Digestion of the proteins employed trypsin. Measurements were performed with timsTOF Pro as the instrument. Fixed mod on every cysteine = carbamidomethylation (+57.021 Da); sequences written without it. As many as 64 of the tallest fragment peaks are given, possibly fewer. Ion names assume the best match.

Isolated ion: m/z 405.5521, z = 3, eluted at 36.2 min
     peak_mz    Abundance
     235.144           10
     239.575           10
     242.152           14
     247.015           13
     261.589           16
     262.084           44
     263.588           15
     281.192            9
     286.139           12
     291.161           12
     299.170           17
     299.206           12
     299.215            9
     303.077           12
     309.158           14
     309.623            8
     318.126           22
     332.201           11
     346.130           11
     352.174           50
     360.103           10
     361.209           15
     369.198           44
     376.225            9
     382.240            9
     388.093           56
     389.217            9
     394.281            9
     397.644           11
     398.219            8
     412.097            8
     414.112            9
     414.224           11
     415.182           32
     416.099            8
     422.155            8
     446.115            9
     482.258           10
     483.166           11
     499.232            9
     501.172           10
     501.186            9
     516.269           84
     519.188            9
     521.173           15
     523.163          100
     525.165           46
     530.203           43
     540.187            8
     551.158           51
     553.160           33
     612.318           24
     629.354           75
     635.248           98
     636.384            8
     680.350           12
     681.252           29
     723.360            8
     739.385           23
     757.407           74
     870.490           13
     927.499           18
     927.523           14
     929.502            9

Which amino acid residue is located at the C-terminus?
R, that is, arginine.

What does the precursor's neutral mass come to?
The expression (m/z − 1.00728) × 3 evaluates to 1213.634 Da.

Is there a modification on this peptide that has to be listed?
No, none to report.

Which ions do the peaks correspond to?
* 369.198 = y3
* 516.269 = y4
* 629.354 = y5
* 757.407 = y6
* 870.490 = y7
* 927.523 = y8
* 352.174 = y3-NH3
* 499.232 = y4-NH3
* 612.318 = y5-NH3
* 299.170 = int(GLQ)
* 389.217 = int(QLF)
* 398.219 = int(LFH)

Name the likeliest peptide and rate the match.
* MGVGLQLFHGR [99%]

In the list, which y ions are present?
y3, y4, y5, y6, y7 and y8.

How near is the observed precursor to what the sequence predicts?
Calculated m/z: 405.5536; error: -3.7 ppm.